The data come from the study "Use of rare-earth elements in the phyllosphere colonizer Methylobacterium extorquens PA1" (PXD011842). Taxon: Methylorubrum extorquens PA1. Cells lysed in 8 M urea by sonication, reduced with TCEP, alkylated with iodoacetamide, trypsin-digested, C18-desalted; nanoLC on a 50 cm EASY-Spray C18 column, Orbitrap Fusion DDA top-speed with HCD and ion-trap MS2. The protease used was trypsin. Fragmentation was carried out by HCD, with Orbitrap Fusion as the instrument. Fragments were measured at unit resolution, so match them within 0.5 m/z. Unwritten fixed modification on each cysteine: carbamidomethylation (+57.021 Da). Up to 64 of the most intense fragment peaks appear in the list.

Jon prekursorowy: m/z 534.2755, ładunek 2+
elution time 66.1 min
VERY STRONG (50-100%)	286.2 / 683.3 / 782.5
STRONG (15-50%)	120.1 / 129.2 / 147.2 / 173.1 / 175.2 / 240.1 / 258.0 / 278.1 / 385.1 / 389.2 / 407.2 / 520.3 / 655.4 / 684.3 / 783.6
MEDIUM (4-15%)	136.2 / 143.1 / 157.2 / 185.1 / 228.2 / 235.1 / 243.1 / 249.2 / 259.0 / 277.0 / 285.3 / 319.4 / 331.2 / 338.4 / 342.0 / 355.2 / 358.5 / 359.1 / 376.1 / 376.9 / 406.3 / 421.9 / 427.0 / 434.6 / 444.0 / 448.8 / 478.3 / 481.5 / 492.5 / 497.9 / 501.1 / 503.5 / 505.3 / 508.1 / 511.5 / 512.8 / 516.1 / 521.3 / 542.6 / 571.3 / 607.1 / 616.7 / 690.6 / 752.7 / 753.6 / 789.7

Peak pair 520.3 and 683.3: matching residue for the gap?
Peak-to-peak difference 163.0; matches tyrosine (Y), residue mass 163.1.

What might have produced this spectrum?
DGIVYLEMK
Match confidence: 0.99

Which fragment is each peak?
[(782.5, "y6"), (683.3, "y5"), (286.2, "b3"), (278.1, "y2"), (389.2, "y3-H2O"), (520.3, "y4"), (783.6, "y6 13C"), (684.3, "y5 13C"), (407.2, "y3"), (173.1, "b2"), (147.2, "y1"), (136.2, "immonium Y"), (521.3, "y4 13C")]

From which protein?
NifU family protein (BK022_10480, A0A1S1P615), residues 146 to 154 (other genes whose proteins hold it: 1).

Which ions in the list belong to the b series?
b2 and b3.